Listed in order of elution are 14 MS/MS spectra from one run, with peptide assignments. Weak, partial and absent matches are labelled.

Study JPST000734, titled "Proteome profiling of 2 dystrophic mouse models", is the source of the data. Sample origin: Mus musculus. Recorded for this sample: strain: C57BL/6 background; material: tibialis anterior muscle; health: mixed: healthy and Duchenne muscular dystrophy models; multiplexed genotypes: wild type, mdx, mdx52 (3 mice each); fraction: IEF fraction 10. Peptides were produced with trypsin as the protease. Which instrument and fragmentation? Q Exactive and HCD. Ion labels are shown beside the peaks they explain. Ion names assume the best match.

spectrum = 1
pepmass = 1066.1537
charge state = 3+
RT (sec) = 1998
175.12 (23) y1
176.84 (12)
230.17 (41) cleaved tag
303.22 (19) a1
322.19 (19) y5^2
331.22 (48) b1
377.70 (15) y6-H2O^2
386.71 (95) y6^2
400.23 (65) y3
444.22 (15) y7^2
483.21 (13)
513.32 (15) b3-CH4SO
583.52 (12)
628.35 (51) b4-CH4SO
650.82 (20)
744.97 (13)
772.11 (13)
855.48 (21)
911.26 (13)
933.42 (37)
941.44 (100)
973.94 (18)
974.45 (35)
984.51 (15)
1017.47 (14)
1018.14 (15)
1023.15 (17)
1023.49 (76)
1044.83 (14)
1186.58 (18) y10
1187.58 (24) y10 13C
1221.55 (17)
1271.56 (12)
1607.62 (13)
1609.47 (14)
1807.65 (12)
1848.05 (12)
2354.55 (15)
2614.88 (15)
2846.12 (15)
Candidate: [TMT6plex]-TVM[Oxidation]DGALESDGPNMTEN[Deamidated]GLEDESRPQR as its M+2 isotope
Assignment confidence: low
Other possibilities: [TMT6plex]-TVM[Oxidation]DGALESDGPN[Deamidated]MTENGLEDESRPQR as its M+2 isotope (very low)

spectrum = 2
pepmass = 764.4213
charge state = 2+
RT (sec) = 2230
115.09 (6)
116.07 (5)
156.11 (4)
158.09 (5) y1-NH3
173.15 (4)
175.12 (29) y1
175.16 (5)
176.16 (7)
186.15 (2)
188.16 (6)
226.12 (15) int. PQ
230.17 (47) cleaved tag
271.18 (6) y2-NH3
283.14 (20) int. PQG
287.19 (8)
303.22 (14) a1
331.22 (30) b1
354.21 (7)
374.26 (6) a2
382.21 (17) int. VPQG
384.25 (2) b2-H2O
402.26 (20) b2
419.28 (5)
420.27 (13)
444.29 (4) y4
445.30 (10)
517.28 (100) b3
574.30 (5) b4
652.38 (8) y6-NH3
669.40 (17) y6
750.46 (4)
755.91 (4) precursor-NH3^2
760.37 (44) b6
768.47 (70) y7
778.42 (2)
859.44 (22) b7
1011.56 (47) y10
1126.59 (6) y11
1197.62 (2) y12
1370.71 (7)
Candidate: [TMT6plex]-TAN[Deamidated]GADVPQGVIR
Assignment confidence: very high
Calculated monoisotopic mass: 1526.8256 Da
Source protein: Rho GTPase-activating protein 18 (Arhgap18, Q8K0Q5)
Organism: Mus musculus

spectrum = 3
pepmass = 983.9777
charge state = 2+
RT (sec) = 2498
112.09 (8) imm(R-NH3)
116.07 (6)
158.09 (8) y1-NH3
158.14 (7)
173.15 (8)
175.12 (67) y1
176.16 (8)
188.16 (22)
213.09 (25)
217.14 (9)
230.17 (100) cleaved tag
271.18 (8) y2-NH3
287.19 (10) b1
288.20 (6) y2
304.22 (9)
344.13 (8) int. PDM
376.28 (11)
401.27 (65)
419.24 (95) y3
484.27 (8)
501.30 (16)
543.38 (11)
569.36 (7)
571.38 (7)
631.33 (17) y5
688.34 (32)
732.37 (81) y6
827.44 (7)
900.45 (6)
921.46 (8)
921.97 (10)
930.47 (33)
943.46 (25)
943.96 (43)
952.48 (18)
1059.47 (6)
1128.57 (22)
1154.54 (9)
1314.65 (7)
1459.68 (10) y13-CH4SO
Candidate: [TMT6plex]-GRGLTEM[Oxidation]EDTPDMLR as its M+1 isotope
Assignment confidence: low

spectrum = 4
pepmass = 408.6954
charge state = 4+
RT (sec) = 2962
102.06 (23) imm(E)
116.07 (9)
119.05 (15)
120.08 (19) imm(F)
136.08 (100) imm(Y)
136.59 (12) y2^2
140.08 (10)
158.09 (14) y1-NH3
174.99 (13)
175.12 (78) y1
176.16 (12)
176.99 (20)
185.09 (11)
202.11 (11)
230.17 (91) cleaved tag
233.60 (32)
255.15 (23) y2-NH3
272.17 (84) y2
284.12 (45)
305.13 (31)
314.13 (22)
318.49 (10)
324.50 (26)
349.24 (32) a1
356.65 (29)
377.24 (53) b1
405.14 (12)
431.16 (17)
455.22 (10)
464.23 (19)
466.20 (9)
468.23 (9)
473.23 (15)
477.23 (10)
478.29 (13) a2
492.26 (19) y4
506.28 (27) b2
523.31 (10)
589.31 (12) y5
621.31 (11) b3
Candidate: [TMT6plex]-FEDGVLDPGYPR with a calcium ion in place of two protons (+37.947 Da) (unlocalised)
Assignment confidence: high
Source protein: Vitronectin (Vtn, P29788)
Organism: Mus musculus

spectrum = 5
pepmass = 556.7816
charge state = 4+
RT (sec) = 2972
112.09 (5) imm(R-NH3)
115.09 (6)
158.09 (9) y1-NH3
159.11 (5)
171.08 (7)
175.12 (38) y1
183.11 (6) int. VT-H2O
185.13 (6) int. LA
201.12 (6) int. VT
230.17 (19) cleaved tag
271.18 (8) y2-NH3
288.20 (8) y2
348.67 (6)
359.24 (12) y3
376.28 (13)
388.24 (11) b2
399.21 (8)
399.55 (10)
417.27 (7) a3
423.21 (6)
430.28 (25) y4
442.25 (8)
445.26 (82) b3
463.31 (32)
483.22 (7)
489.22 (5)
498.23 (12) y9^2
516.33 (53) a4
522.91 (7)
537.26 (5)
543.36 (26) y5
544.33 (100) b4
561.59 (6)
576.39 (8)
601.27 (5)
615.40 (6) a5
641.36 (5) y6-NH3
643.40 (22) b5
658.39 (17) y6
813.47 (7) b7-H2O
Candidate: [TMT6plex]-GTGVVTSVPSDSPDDLAALR with a potassium ion in place of a proton (+37.956 Da); the site is not settled
Assignment confidence: high
Source protein: Leucine--tRNA ligase, cytoplasmic (Lars1, Q8BMJ2)
Organism: Mus musculus

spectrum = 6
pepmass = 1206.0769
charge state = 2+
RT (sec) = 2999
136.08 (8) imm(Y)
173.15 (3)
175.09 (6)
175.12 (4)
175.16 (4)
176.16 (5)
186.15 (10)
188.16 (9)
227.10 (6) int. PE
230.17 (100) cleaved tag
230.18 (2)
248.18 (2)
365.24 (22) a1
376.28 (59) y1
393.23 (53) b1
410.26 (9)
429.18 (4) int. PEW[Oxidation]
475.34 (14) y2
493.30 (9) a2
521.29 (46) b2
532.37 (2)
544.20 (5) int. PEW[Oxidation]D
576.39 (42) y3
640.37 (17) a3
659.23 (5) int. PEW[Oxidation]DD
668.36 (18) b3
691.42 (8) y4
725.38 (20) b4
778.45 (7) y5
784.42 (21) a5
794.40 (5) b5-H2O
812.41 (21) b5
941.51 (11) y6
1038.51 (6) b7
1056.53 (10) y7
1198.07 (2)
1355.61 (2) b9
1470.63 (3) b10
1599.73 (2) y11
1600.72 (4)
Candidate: [TMT6plex]-YQFGSPEW[Oxidation]DDYSDTVK[TMT6plex]
Assignment confidence: moderate

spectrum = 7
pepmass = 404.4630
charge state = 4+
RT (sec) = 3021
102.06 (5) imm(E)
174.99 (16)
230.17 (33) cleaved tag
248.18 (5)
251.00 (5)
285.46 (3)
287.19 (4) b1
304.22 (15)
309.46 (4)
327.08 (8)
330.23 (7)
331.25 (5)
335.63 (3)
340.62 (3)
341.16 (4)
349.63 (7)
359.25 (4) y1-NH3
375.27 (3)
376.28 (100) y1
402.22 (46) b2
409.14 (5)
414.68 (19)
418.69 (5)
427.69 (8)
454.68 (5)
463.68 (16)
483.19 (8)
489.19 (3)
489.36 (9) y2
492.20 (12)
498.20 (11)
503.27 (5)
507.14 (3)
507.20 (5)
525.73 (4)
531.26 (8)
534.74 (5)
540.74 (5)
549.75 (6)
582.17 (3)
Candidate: [TMT6plex]-GDEELDSLIK[TMT6plex], carrying a calcium ion in place of two protons (+37.947 Da) at an undetermined site
Assignment confidence: low

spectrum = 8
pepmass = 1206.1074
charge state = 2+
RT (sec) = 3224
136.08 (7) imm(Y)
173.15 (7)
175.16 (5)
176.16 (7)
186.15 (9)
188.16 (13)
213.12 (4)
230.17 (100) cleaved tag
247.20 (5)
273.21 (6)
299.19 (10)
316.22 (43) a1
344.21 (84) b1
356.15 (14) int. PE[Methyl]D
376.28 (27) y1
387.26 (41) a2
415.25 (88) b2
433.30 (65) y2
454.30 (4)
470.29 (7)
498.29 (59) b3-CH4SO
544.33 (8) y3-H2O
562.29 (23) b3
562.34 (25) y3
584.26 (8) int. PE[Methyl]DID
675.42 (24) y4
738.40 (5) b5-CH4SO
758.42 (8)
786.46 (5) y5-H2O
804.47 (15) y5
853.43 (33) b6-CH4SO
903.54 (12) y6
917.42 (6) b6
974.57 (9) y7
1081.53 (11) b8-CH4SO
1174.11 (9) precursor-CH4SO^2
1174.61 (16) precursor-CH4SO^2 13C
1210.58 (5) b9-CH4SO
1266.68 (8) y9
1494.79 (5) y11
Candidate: [TMT6plex]-NAM[Oxidation]PE[Methyl]DIDEYAVEIEGK[TMT6plex]
Assignment confidence: moderate
Other possibilities: [TMT6plex]-NAM[Oxidation]PED[Methyl]IDEYAVEIEGK[TMT6plex] (very low)
The site of the modification is ambiguous.
Source protein: Titin (Ttn, A2ASS6)
Organism: Mus musculus

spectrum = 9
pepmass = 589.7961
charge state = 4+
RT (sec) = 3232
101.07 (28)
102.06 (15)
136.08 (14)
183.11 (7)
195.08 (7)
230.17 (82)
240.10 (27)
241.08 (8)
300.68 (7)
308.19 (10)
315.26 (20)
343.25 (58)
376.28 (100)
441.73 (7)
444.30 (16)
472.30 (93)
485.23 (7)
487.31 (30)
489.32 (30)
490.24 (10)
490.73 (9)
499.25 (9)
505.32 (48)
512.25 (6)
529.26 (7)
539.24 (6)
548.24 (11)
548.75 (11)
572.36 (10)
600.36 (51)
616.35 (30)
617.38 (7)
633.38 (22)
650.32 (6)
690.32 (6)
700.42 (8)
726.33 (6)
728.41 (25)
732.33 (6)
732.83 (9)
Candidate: no reliable match

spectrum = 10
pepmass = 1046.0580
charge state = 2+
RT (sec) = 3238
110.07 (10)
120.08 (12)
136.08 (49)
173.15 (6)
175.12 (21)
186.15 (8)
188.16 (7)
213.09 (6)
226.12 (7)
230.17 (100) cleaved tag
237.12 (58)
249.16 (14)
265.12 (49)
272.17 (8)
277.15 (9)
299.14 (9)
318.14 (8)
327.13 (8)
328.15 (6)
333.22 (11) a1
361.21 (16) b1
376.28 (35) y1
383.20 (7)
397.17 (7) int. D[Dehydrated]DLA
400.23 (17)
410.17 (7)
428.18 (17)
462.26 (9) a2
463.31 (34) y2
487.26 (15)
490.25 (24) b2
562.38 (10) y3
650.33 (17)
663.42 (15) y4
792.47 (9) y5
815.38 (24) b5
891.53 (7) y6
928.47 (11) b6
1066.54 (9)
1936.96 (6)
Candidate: [TMT6plex]-MEID[Dehydrated]DLASNVETVSK[TMT6plex]
Assignment confidence: low
Other possibilities: [TMT6plex]-MEIDD[Dehydrated]LASNVETVSK[TMT6plex] (low)
The site of the modification is ambiguous.
Source protein: Myosin-2 (Myh2, G3UW82)
Organism: Mus musculus

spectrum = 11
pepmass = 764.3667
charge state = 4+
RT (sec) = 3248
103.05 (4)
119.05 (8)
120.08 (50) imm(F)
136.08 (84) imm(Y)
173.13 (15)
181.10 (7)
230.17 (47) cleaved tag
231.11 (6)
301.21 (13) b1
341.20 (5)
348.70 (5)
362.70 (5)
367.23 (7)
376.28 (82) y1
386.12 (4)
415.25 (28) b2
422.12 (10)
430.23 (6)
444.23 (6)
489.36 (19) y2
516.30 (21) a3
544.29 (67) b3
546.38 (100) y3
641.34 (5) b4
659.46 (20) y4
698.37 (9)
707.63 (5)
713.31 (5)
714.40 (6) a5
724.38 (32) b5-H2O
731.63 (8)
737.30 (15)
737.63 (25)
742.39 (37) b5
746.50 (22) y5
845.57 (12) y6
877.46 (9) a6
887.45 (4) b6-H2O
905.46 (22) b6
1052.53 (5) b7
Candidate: [TMT6plex]-ANEPTYFTVDC[Carbamidomethyl]SEAGQGDVSIGIK[TMT6plex], carrying a calcium ion in place of two protons (+37.947 Da) at an undetermined site
Assignment confidence: high
Source protein: Filamin-C (Flnc, Q8VHX6)
Organism: Mus musculus

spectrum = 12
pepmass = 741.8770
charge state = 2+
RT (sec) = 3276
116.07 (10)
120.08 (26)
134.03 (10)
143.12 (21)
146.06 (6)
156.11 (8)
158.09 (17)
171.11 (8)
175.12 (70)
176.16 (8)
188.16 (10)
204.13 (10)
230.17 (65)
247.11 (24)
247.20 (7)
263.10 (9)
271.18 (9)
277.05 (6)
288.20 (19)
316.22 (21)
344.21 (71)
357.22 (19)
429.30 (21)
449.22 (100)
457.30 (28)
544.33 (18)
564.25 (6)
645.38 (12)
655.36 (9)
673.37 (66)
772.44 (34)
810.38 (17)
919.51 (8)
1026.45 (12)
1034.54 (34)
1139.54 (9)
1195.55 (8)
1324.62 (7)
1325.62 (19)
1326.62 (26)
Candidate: unknown

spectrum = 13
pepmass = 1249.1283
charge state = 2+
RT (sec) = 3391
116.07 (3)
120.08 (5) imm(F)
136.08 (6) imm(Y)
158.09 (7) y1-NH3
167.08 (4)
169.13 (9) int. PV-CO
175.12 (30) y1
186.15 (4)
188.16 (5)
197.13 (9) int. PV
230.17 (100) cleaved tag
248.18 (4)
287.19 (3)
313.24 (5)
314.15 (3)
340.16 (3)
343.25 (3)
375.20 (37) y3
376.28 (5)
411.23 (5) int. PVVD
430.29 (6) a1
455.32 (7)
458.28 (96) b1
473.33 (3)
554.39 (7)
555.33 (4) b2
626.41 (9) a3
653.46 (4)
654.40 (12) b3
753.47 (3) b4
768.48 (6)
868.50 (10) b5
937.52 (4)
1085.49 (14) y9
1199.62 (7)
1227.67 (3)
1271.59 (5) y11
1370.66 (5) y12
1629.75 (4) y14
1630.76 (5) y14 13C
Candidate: [TMT6plex]-K[Succinyl]PVVDC[Carbamidomethyl]VVSVPSFYTDAER
Assignment confidence: high
Calculated monoisotopic mass: 2496.2409 Da
Source protein: Heat shock 70 kDa protein 4 (Hspa4, Q61316)
Organism: Mus musculus

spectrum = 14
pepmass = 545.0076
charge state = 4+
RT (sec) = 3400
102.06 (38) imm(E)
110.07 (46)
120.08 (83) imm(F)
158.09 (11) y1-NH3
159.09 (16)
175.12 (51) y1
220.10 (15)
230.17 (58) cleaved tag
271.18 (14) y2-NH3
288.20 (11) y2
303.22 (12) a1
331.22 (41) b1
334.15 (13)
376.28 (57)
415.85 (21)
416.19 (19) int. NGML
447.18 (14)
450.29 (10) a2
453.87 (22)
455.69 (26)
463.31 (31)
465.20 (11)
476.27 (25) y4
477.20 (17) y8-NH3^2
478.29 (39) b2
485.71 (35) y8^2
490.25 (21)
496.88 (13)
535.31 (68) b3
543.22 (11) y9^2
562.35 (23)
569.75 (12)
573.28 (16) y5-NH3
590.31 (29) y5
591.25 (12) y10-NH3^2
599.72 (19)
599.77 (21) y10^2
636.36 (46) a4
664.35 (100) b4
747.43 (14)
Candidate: [TMT6plex]-TFGEVTDLDNEVNGMLR and a calcium ion in place of two protons (+37.947 Da), position not fixed by the fragments
Assignment confidence: high
Source protein: Laminin subunit gamma-1 (Lamc1, P02468)
Organism: Mus musculus